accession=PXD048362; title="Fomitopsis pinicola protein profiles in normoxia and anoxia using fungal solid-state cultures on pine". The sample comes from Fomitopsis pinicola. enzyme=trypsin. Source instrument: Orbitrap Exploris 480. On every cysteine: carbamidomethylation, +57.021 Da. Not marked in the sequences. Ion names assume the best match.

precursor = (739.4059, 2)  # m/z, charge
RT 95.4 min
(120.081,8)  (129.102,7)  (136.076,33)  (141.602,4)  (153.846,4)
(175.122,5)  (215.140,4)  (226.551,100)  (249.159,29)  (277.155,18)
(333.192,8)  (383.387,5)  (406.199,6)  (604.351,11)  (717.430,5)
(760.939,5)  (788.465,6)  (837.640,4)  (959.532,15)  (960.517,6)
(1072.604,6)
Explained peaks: 333.192 [y2]; 604.351 [y5]; 717.430 [y6]; 788.465 [y7]; 959.532 [y9]; 1072.604 [y10]; 277.155 [b2]; 406.199 [b3]; 129.102 [y1-H2O]; 249.159 [a2]; 136.076 [immonium Y]
Possible peptides:
  YLELGNAISAIWK: 99%
Modifications: none; Chemical formula: C70H108N16O19; Calculated monoisotopic mass: 1476.7977 Da; Precursor error: -0.3 ppm; Explained intensity: 50%; Bonds covered: 7 of 12; Precursor neutral mass: 1476.797 Da; Residues whose order the peaks leave open: Y1-L2, G5-N6, S9-I11, W12-K13